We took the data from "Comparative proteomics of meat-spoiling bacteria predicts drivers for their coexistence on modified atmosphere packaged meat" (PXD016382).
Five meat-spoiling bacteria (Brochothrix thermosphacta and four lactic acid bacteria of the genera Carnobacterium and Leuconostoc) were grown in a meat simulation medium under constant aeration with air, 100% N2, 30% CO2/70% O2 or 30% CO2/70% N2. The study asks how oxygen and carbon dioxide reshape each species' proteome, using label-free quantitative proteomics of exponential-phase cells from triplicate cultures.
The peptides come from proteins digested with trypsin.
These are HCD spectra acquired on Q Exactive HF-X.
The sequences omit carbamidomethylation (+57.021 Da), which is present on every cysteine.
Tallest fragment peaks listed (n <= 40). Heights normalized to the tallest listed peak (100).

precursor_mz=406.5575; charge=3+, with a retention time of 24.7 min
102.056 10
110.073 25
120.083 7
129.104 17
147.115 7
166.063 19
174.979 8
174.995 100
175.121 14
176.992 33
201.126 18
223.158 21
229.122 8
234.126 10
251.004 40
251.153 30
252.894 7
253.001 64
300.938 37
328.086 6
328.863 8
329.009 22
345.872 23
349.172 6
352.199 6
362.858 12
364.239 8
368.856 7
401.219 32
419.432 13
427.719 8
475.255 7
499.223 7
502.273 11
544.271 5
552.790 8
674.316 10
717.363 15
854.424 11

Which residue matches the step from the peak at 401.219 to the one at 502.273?
The gap comes to 101.054. The residue that fits is threonine (T), residue mass 101.048.

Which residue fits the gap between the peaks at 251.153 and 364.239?
A difference of 113.086 is observed; it matches leucine or isoleucine (L/I), residue mass 113.084.

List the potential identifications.
IHIHTNTPER
Reliability: very strong

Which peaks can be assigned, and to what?
102.056 imm. E, 110.073 imm. H, 175.121 y1, 223.158 a2, 251.153 b2, 364.239 b3, 401.219 y3, 427.719 y7++, 475.255 y8-H2O++, 502.273 y4, 544.271 y9-NH3++, 552.790 y9++, 717.363 y6, 854.424 y7

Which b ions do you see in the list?
b2 and b3.

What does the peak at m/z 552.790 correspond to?
Peak at m/z 552.790, assigned y9++: the last 9 residues (HIHTNTPER), charge 2+.